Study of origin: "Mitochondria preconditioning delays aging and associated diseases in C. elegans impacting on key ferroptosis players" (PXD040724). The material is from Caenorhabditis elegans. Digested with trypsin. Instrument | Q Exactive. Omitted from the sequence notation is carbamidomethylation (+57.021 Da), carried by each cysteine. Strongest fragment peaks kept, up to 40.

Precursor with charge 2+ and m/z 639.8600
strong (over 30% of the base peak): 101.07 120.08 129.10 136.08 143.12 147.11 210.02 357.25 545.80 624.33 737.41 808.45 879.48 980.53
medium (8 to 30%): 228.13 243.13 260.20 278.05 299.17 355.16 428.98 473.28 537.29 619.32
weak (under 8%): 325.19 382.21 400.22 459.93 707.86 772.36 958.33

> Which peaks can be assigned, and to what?
ion	m/z
immonium Q	101.07
immonium F	120.08
y1-H2O	129.10
a2	143.12
y1	147.11
int VQ	228.13
b3	299.17
b4-H2O	382.21
b4	400.22
y5	537.29
y11-H2O²⁺	545.80
y6	624.33
y7	737.41
y8	808.45
y9	879.48
y10	980.53

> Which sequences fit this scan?
- AVQTAALSSFGVK | high, 99%